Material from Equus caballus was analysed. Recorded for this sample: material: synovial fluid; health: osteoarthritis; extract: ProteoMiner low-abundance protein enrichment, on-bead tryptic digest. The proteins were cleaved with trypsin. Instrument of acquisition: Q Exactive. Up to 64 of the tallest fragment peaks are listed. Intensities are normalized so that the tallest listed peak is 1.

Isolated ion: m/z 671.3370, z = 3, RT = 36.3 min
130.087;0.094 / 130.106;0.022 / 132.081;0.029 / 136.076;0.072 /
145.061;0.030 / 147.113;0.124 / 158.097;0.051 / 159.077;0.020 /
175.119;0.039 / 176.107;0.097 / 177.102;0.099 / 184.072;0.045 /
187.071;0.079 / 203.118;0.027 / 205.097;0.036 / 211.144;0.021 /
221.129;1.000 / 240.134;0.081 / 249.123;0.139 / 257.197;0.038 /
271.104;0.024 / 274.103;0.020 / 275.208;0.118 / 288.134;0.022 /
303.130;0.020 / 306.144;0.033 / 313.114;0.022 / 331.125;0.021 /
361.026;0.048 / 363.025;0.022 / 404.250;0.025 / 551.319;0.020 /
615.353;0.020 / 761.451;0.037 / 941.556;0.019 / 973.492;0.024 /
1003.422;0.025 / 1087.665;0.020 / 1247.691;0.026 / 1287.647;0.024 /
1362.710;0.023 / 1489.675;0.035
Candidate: TFGSGEADC[Carbamidomethyl]GLRPLFEKK
Confidence: very strong
PTMs: carbamidomethylation on C9
Molecular formula: C88H138N24O28S
Theoretical neutral mass: 2010.9833 Da
Protein match: Prothrombin (F2, F7BFJ1)
Residues: 328-345
Taxon: Equus caballus
Observed mass: 2010.989 Da
Fragment assignments: 130.087 [y1-17], 145.061 [internal GS], 147.113 [y1], 159.077 [internal GE-28], 177.102 [internal FG-28], 187.071 [internal GE], 205.097 [internal FG], 211.144 [internal PL], 221.129 [a2], 249.123 [b2], 257.197 [y2-18], 274.103 [internal SGE], 275.208 [y2], 288.134 [b3-18], 306.144 [b3], 331.125 [internal GSGE], 404.250 [y3], 551.319 [y4], 615.353 [internal PLFEK], 761.451 [y6], 1087.665 [y9], 1247.691 [y10], 1362.710 [y11]